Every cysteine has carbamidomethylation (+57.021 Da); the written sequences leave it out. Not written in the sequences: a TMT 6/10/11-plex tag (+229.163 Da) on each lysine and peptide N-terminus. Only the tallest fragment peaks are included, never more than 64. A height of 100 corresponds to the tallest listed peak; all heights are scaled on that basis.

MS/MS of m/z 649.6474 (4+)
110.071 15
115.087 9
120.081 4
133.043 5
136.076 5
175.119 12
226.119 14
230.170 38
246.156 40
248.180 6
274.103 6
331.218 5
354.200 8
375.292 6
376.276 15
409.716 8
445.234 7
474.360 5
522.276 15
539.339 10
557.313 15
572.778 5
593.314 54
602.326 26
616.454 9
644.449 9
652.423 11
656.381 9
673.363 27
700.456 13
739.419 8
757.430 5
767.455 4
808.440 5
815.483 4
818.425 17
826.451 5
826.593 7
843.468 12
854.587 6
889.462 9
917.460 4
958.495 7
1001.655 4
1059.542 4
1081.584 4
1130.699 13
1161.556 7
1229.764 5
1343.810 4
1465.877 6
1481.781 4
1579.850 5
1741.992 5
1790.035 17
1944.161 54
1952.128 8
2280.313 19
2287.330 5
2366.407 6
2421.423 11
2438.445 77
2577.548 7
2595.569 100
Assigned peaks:
376.276: y1 +K
539.339: y2 +Y
652.423: y3 +I
767.455: y4 +D
1465.877: y8
1741.992: y10 +FE
1952.128: y12 +PI
644.449: b2 +GK
854.587: b4 +PI
1001.655: b5 +F
1130.699: b6 +E
1229.764: b7 +V
1343.810: b8 +N
1944.161: b11 +KQD
616.454: a2
826.593: a4
2595.569: prec
120.081: Imm-F
136.076: Imm-Y
230.170: intact tag
Best hit: GKPIFEVNKQDIYK
ID confidence: 99%
Also possible: nothing close
Chemical formula: C110[13C]16H203N23[15N]4O30 | Intensity explained: 37% | Protein: SCY1-like protein 2 (SCYL2, Q6P3W7) | Protein positions: 263-276 | Residues the ladder does not order: G1-K2, P3-I4, K9-Q10

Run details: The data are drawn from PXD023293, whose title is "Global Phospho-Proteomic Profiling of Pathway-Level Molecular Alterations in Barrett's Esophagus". The sample material stems from Homo sapiens. Recorded for this sample: material: esophageal biopsy; multiplexed: Barrett's esophagus, paired adjacent normal and non-Barrett's control biopsies. Digestion of the proteins employed trypsin. The measurements were made on Q Exactive HF-X. Where isotope peaks gave a fragment's charge, it was converted to its singly charged m/z.